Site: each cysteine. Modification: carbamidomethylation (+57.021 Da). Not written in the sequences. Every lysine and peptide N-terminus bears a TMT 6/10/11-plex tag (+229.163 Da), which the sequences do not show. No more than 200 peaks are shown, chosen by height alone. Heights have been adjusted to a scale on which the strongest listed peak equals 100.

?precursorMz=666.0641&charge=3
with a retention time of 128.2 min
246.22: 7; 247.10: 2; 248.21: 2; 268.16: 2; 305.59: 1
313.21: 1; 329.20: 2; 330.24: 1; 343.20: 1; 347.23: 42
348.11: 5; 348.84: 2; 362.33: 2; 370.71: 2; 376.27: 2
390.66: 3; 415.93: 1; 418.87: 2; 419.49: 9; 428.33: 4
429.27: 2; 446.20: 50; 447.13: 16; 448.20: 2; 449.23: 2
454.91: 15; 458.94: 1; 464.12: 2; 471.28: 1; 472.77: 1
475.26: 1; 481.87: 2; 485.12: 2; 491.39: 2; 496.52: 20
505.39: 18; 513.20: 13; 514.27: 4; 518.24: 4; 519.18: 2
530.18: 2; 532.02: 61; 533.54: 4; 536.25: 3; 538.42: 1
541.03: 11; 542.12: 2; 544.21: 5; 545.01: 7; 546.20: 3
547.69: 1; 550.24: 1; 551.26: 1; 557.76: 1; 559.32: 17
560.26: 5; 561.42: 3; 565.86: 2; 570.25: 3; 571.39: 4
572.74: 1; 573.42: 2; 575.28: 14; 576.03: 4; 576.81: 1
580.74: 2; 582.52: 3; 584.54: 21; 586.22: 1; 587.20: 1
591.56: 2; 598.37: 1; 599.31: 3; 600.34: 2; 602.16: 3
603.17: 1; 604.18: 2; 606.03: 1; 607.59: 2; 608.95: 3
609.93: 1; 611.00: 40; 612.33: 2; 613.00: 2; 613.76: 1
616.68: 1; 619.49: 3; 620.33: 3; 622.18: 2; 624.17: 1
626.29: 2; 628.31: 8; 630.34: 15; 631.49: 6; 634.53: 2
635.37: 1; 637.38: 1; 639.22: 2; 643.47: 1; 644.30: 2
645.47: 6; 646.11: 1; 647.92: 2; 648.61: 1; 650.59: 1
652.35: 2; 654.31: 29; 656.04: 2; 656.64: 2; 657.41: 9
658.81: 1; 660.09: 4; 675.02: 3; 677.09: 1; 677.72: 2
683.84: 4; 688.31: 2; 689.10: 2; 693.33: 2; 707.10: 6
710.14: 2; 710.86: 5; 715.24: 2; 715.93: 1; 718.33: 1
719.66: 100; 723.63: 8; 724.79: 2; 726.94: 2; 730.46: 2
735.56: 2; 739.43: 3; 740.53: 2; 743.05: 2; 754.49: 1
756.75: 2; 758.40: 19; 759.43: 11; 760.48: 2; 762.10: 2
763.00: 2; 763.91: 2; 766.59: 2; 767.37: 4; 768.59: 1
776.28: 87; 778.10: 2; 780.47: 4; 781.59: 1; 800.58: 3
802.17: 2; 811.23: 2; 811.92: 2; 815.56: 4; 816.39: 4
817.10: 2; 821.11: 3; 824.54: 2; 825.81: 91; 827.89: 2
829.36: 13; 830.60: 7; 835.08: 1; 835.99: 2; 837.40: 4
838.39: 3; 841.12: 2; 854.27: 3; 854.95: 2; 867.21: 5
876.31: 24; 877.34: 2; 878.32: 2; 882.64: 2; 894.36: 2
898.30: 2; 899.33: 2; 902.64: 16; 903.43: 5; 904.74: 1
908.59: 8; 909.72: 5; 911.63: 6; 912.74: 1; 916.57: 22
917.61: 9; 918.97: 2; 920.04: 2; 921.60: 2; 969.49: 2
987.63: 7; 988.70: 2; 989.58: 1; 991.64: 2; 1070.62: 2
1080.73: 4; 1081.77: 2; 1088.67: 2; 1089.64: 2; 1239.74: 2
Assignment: LGLPLGGATASAQALVTAR
Posterior probability: 0.99
Formula: C85[13C]4H155N24[15N]O26; Monoisotopic mass: 1995.1680 Da; Matched intensity: 65%; Cleavages seen: 13 of 18; Protein match: Nuclear pore complex protein (PAPYR_4394, A0ABQ8UPK1); Observed mass: 1995.170 Da; Order taken from the database: L1-L3, P4-G6, A18-R19
Assigned peaks: 347.23 = y3, 446.20 = y4, 447.13 = y4 M+1, 454.91 = b8(2+), 496.52 = b9-H2O(2+), 505.39 = b9(2+), 513.20 = b3, 514.27 = b3 M+1, 532.02 = b10-H2O(2+), 541.03 = b10(2+), 559.32 = y5, 560.26 = y5 M+1, 575.28 = b11-H2O(2+), 584.54 = b11(2+), 611.00 = b12-H2O(2+), 612.33 = y6-H2O, 628.31 = y14-H2O(2+), 630.34 = y6, 631.49 = y6 M+1, 719.66 = b14(2+), 758.40 = y7, 759.43 = y7 M+1, 776.28 = b15(2+), 780.47 = b6, 781.59 = b6 M+1, 825.81 = b16(2+), 829.36 = y8, 837.40 = b7, 838.39 = b7 M+1, 876.31 = b17(2+), 902.64 = b18-H2O(2+), 908.59 = b8, 909.72 = b8 M+1, 916.57 = y9, 917.61 = y9 M+1

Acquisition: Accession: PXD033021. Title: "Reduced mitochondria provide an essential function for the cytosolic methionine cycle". Source species: Paratrimastix pyriformis. Conditions of this sample: material: cells; tmt channels: differential centrifugation subcellular fractions (LOPIT). The proteins had been digested by trypsin. The mass spectrometer used was Orbitrap Fusion, with CID as the fragmentation method. The fragment scans are low resolution (about ±0.5 m/z).